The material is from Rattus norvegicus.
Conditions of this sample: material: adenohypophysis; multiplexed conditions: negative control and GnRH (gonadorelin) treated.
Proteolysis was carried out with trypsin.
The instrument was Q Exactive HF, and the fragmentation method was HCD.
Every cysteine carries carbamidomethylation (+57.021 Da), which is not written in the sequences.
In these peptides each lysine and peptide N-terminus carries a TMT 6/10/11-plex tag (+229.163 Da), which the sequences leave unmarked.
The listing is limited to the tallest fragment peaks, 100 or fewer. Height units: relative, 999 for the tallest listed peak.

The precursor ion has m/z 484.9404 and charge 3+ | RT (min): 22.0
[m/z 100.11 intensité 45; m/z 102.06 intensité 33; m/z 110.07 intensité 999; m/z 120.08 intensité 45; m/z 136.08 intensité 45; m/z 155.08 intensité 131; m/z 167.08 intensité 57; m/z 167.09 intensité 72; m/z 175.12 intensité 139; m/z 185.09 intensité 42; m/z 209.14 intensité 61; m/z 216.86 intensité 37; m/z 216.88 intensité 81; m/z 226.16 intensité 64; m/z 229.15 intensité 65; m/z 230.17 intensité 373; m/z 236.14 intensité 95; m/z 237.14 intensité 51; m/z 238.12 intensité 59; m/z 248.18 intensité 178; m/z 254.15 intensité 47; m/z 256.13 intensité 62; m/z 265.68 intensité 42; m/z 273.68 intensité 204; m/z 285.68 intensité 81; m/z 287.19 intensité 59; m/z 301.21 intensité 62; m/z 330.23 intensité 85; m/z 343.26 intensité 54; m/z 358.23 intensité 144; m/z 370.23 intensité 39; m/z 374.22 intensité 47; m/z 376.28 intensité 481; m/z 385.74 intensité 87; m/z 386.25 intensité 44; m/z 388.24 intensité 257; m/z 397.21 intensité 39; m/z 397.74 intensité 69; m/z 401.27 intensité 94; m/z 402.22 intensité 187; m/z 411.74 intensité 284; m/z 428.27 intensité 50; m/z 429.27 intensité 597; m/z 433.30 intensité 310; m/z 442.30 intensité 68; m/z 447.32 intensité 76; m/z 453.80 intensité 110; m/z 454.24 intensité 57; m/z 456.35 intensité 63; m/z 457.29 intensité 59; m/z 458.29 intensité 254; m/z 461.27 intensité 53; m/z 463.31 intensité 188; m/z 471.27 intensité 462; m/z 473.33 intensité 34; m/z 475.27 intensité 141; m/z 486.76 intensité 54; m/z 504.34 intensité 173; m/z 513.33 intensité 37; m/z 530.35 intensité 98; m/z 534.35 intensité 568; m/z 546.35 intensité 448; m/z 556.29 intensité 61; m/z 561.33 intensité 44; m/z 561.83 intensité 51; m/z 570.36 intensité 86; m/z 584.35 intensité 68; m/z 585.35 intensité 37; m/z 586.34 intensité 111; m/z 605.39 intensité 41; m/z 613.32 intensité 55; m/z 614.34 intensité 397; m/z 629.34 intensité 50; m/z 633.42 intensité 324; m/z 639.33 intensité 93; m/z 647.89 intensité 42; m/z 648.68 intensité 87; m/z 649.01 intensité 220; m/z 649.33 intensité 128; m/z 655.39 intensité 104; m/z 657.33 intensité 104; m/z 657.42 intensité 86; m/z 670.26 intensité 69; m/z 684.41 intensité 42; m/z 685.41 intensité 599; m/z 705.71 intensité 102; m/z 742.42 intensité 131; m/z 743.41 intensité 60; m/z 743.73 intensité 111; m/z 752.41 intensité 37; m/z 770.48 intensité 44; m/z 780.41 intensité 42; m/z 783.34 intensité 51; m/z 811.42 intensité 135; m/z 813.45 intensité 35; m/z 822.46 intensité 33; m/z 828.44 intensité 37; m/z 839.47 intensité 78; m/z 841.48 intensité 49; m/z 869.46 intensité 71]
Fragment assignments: 175.12 is y1 +R, 374.22 is y3 +AQ, 471.27 is y4 +P, 236.14 is y4(2+), 584.35 is y5 +L, 655.39 is y6 +A, 742.42 is y7 +S, 839.47 is y8 +P, 301.21 is b1 +A, 388.24 is b2 +S, 614.34 is b4 +PE, 869.46 is b7 +PSA, 370.23 is b2-H2O, 780.41 is b6-H2O, 457.29 is a3, 586.34 is a4, 102.06 is imm E, 230.17 is cleaved tag
Likeliest peptide: ASPEPSALPAQR (very strong)
Modified residues: only the fixed ones | Formula: C60[13C]4H106N17[15N]O20 | Calculated monoisotopic mass: 1451.7935 Da | Intensity explained: 20% | Bond coverage: 9 of 11 | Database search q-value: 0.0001 | Protein match: Membrane-associated phosphatidylinositol transfer protein 1 (Pitpnm1, Q5U2N3) | Location: 620-631 | Organism: Rattus norvegicus | Neutral mass: 1451.799 Da
Probably mixed in: GSTPLHVASK, charge 3, m/z 485.63; its peaks: 376.28 is y1, 463.31 is y2, 475.27 is b3, 534.35 is y3, 633.42 is y4, 685.41 is b5, 822.46 is b6